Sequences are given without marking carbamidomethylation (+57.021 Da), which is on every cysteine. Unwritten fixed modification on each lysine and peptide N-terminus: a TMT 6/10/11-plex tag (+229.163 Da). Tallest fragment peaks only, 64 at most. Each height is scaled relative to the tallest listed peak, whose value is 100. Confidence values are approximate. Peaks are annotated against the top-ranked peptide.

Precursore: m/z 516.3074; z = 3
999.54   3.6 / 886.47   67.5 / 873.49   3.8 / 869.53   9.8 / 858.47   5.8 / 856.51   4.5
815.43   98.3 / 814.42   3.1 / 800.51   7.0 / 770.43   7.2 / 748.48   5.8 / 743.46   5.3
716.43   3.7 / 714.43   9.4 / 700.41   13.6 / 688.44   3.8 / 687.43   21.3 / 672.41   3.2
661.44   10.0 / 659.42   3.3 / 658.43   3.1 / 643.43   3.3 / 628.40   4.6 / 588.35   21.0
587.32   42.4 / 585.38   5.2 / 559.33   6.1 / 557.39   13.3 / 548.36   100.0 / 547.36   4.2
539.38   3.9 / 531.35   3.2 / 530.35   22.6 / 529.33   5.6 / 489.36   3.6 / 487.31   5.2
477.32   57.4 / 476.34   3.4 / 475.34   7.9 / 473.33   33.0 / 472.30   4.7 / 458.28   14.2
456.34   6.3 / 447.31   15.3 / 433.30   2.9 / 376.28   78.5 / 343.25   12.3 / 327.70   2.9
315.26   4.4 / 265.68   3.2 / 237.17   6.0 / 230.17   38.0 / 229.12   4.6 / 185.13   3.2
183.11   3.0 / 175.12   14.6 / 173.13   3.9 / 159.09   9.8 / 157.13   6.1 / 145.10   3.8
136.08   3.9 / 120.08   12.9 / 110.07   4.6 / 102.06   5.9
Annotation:
  376.28 y_1 +K
  477.32 y_2 +T
  548.36 y_3 +A
  661.44 y_4 +I
  343.25 b_1 +I
  458.28 b_2 +D
  587.32 b_3 +E
  700.41 b_4 +I
  815.43 b_5 +D
  886.47 b_6 +A
  530.35 y_3-H2O
  265.68 y_3-H2O++
  315.26 a_1
  559.33 a_3
  672.41 a_4
  858.47 a_6
  157.13 AI-CO internal
  185.13 AI internal
  229.12 ID internal
  102.06 immonium E
  230.17 tag ion
Proposed peptide: IDEIDAIATK 99%
Calculated monoisotopic mass: 1545.9020 Da
Precursor mass error: -1.0 ppm
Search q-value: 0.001
Protein match: 26S proteasome regulatory subunit 6B (Psmc4, P54775)
Protein's organism: Mus musculus
Observed mass: 1545.900 Da
Peptide ends: one end was not made by the enzyme
Residues the ladder does not order: none

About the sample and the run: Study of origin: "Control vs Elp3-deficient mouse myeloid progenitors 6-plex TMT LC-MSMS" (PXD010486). The sample was obtained from Mus musculus. Sample conditions: material: bone marrow myeloid progenitor cells (Lineage- Sca1- Kit+); genotypes mixed: control (Elp3 floxed) and Elp3-deficient (Elp3 floxed vav-iCre), 3 each. Digestion: trypsin. Spectra from Q Exactive.